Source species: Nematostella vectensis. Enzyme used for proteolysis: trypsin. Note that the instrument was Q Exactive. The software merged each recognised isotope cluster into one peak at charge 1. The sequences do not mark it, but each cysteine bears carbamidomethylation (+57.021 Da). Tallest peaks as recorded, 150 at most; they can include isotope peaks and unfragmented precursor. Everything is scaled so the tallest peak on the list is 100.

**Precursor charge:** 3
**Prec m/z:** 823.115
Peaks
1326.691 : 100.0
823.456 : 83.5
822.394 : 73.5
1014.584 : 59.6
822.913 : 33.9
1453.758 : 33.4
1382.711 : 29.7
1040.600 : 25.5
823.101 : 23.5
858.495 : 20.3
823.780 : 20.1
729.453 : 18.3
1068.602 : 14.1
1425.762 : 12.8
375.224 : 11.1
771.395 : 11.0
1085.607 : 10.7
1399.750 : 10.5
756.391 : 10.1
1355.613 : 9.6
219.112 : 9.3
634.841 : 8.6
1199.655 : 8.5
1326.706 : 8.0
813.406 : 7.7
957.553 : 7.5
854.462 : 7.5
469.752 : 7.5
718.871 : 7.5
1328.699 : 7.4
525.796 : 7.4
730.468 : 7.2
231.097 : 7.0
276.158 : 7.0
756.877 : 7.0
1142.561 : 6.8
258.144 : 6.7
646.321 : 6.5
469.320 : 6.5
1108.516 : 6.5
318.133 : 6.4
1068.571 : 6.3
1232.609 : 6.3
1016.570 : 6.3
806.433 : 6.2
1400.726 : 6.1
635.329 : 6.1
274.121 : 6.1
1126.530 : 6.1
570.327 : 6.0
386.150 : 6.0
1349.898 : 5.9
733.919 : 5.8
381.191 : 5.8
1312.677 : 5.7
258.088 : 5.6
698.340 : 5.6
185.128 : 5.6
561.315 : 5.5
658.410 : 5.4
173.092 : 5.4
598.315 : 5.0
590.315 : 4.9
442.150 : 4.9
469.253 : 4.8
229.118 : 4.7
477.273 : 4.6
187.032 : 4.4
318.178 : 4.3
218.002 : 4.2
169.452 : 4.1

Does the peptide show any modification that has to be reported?
No reportable modification.

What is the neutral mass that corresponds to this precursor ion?
2466.323 Da, from (m/z − 1.00728) × 3.

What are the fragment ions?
{"276.158": "y2 +EK", "375.224": "y3 +V", "658.410": "y6 +ALV", "729.453": "y7 +A", "858.495": "y8 +E", "957.553": "y9 +V", "1014.584": "y10 +G", "1085.607": "y11 +A", "1199.655": "y12 +N", "1328.699": "y13 +E", "1399.750": "y14 +A", "185.128": "b2 +AL", "469.320": "b4 +RK", "854.462": "b7 +PCQ", "1068.602": "b9 +TI", "570.327": "b10^2 +A", "634.841": "b11^2 +E", "1382.711": "b12 +N", "1453.758": "b13 +A", "258.144": "y2-H2O", "469.253": "b8-H2O^2", "469.752": "b8-NH3^2", "525.796": "b9-H2O^2", "561.315": "b10-H2O^2", "718.871": "b13-NH3^2", "1040.600": "a9", "1425.762": "a13", "229.118": "internal VE", "258.088": "internal PC", "386.150": "internal PCQ"}

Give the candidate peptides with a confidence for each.
ALRKPCQTIAENAGVEAALVVEK (99%)

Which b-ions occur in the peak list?
b2, b4, b7, b9, b10, b11, b12 and b13.

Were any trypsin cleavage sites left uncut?
1 left uncut: after R3.

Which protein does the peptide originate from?
Heat shock protein 60 (NEMVEDRAFT_v1g178049, A7RHS7), residues 481 to 503.